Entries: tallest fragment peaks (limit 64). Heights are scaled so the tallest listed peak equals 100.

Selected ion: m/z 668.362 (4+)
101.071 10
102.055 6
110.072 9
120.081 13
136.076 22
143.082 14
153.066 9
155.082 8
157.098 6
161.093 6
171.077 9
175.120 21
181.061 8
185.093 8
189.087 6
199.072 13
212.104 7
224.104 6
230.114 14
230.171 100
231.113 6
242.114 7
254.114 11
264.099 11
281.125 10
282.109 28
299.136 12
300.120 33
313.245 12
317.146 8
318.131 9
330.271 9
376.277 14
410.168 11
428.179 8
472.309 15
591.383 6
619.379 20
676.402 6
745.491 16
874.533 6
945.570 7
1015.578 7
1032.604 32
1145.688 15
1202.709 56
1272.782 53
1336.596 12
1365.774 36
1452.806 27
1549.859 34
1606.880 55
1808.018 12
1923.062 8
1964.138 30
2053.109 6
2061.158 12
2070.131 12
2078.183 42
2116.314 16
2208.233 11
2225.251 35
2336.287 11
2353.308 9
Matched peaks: 230.17 cleaved tag, 1202.71 y9, 1606.88 y13, 2078.18 y15, 1365.77 y10, 2225.25 y16, 1549.86 y12, 300.12 b3-18, 1032.60 y7, 1964.14 y14, 1452.81 y11, 136.08 Imm-Y, 175.12 y1, 619.38 int(FNK[TMT6plex]), 745.49 y4, 1145.69 y8, 472.31 int(NK[TMT6plex]), 230.11 int(TQ), 199.07 b2-18, 120.08 Imm-F, 2061.16 y15-17, 299.14 int(STQ-18), 2336.29 y17-17, 2208.23 y16-17, 101.07 Imm-Q, 318.13 b3, 2353.31 y17, 317.15 int(STQ), 428.18 b4-18, 155.08 int(GP), 185.09 int(PS), 242.11 int(GPS), 1015.58 y7-17, 945.57 y6, 212.10 int(TQ-18), 874.53 y5, 676.40 int(FNK[TMT6plex]G), 157.10 int(PS-28), 189.09 a2, 102.06 a1, 224.10 int(GPS-18)
Best hit: [Acetyl]-SSTQFNK[TMT6plex]GPSYGLSAEVK[TMT6plex]NR (very high, 99%)
PTMs: acetylation on the N-terminus, a TMT 6/10/11-plex tag on K7 and a TMT 6/10/11-plex tag on K18 | Elemental formula: C111[13C]8H190N30[15N]2O37 | Share of listed intensity explained: 73% | Backbone bonds with an ion: 15 of 19 | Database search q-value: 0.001 | Protein match: Calponin-2 (CNN2, Q99439) | Position in protein: 2-21 | Taxon: Homo sapiens | Precursor neutral mass: 2669.419 Da

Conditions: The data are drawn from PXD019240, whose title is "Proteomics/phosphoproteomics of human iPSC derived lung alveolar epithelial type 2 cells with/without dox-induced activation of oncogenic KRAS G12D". Sample species: Homo sapiens. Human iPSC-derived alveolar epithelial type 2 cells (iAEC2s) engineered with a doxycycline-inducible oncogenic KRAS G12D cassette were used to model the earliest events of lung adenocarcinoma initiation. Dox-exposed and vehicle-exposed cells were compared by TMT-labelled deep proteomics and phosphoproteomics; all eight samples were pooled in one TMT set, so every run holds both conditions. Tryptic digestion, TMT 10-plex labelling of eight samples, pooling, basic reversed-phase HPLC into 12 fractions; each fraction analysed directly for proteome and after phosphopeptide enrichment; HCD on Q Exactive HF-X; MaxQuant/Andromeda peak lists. Sample details: strain: iPSC line with NKX2-1 GFP and SFTPC tdTomato reporters; material: iPSC-derived alveolar epithelial type 2 cells; genotype: doxycycline-inducible KRAS G12D in AAVS1; extract: whole proteome; tmt mix: doxycycline vs vehicle. Enzymatic digestion was performed using trypsin. Run on Q Exactive HF-X. Fragment m/z values are singly charged equivalents where a charge could be assigned, and as recorded otherwise.